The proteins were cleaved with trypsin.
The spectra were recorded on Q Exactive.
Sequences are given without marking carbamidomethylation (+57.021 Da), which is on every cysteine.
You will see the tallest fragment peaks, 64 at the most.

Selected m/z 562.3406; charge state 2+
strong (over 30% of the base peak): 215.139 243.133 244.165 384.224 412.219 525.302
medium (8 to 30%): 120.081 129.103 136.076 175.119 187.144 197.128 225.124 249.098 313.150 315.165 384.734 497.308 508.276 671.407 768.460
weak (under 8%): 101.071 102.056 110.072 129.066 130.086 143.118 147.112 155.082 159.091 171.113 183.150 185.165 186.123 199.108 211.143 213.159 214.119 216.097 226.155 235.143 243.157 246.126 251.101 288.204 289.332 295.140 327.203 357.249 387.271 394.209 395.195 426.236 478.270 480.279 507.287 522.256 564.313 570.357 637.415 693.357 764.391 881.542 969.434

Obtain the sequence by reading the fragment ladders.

Neutral mass 1122.667 Da (precursor m/z 562.3406, 2+).

Beginning at water plus a proton (19.018), read the y ions from the C-terminus:
y1 147.112: +128.094 = K
y2 244.165: +97.053 = P
y3 357.249: +113.084 = L/I
y5 570.357: +213.108 = tentatively G + R, or N + V, order unknown
y6 671.407: +101.050 = T
y7 768.460: +97.053 = P
y8 881.542: +113.082 = L/I
Subtracting the last y ion from MH+: 242.13 = tentatively E + L/I, or K + N, order unknown

Result: [gap 242.13]LPT[gap 213.108]LPK, incomplete where a mass is shown. L is written for L/I.

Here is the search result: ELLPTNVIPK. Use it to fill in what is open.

EL accounts for the 242.13 gap (calc. 242.127).
NV accounts for the 213.108 gap (calc. 213.111).
Whole peptide: calculated 1122.665 Da, measured 1122.667.

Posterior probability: 0.99
Peak identities:
102.06,a1
129.10,y1-H2O
130.09,y1-NH3
147.11,y1
171.11,internal PT-CO
183.15,internal LP-CO
185.17,internal VI-CO
186.12,internal NV-CO
199.11,internal PT
211.14,internal LP
213.16,internal VI
214.12,internal NV
215.14,a2
216.10,internal TN
225.12,b2-H2O
226.16,y2-H2O
243.13,b2
244.17,y2
295.14,internal PTN-H2O
313.15,internal PTN
315.17,internal TNV
327.20,y6-H2O²⁺
357.25,y3
384.73,y7²⁺
412.22,internal PTNV
426.24,internal LPTN
525.30,internal PTNVI
570.36,y5
671.41,y6
768.46,y7
881.54,y8